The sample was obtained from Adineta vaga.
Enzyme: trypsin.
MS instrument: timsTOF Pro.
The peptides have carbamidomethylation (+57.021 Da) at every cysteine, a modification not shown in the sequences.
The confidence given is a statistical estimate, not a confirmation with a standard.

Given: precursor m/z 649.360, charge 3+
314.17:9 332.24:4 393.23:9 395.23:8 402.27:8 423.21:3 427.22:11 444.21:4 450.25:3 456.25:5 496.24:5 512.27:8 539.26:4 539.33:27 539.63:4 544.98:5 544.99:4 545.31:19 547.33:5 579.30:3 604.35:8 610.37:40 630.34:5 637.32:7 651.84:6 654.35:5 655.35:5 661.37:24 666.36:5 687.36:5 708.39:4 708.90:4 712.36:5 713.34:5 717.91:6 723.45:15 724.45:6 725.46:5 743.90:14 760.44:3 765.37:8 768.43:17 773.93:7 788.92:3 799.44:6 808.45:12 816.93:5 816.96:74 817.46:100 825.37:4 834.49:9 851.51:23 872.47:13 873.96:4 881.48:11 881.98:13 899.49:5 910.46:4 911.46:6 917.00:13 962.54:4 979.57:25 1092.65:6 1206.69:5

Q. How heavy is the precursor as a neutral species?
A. The m/z less the proton mass (1.00728), all multiplied by 3, is 1945.058 Da.

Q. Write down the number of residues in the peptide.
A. Residues: 18.

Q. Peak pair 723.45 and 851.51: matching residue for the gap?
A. Spacing 128.06 -> glutamine (Q), residue mass 128.06.

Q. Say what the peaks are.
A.
mz,ion
314.17,b3+
393.23,int. IAHA
402.27,y4+
427.22,int. PTLD
450.25,int. QIAH
456.25,int. LDNL
512.27,b5+
539.33,y5+
544.98,y15+++
610.37,y6+
654.35,int. PTLDNL
661.37,y12++
708.90,y13-H2O++
717.91,y13++
723.45,y7+
768.43,y14++
808.45,y15-NH3++
816.96,y15++
817.46,y15++ isotope
834.49,y8-NH3+
851.51,y8+
872.47,y16-H2O++
881.48,y16++
881.98,y16++ isotope
917.00,y17++
962.54,y9-NH3+
979.57,y9+
1092.65,y10+
1206.69,y11+

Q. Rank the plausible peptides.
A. LAEPTLDNLQQIAHALAK
Conf.: confident